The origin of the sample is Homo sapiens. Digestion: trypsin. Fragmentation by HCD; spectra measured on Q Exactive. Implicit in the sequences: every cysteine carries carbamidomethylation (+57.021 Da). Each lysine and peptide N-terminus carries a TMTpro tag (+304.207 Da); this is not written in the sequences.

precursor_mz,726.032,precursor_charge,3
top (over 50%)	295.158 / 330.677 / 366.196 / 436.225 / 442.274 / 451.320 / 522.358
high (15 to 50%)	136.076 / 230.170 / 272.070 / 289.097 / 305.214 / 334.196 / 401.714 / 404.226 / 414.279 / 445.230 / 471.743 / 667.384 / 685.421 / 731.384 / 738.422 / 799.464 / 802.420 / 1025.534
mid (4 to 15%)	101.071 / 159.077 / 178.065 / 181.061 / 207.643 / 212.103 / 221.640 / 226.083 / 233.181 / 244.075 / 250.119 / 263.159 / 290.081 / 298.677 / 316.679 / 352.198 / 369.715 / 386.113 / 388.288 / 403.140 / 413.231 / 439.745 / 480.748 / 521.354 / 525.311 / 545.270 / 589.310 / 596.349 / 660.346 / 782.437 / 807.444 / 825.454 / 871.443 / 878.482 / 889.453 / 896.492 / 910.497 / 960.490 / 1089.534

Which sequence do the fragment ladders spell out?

The precursor, m/z 726.032 with charge state 3+, has neutral mass 2175.074 Da.

Stepping through the y ions from the C-terminus, beginning from water plus a proton (19.018):
y1 451.320: +432.302 = K(+304.21)
y2 522.358: +71.038 = A
y3 685.421: +163.063 = Y
y4 799.464: +114.043 = N
From the last y ion to the intact peptide (MH+): 1376.62 = a stretch of undetermined residues

b ladder, starting at 1.007 for a proton, read from the N-terminus:
b1 442.274: +441.267 = H with the terminal +304.21
b2 589.310: +147.036 = M(+15.99)
b3 660.346: +71.036 = A
b4 731.384: +71.038 = A
b5 802.420: +71.036 = A
b6 889.453: +87.033 = S
b7 960.490: +71.037 = A
b8 1089.534: +129.044 = E

From b 1089.534, y 799.464 and the neutral mass: 288.09 = a mass that would fit C(+57.02) + Q

So far the sequence reads HM(+15.99)AAASAE(288.09 Da)NYAK, with masses in place of the unread parts.

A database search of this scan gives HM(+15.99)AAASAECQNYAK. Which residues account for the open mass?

288.09 = C(+57.02)Q (calculated 288.089)
Calculated mass 2175.070 Da; observed 2175.074 Da.

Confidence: 99%
Labelled peaks: Q immonium = 101.071 | Y immonium = 136.076 | internal AS = 159.077 | b1(2+) = 221.640 | internal EC-18 = 272.070 | internal CQ = 289.097 | internal EC = 290.081 | b2(2+) = 295.158 | intact tag = 305.214 | b3(2+) = 330.677 | b4(2+) = 366.196 | b5(2+) = 401.714 | internal CQN = 403.140 | a1 = 414.279 | b6-18(2+) = 436.225 | b1 = 442.274 | b6(2+) = 445.230 | y1 = 451.320 | b7-18(2+) = 471.743 | b7(2+) = 480.748 | y2 = 522.358 | b2-64 = 525.311 | b8(2+) = 545.270 | b2 = 589.310 | b3-64 = 596.349 | b3 = 660.346 | b4-64 = 667.384 | y3 = 685.421 | b4 = 731.384 | b5-64 = 738.422 | y4-17 = 782.437 | y4 = 799.464 | b5 = 802.420 | b6-64 = 825.454 | b6-18 = 871.443 | b6 = 889.453 | b7-64 = 896.492 | y5-17 = 910.497 | b7 = 960.490 | b8-64 = 1025.534 | b8 = 1089.534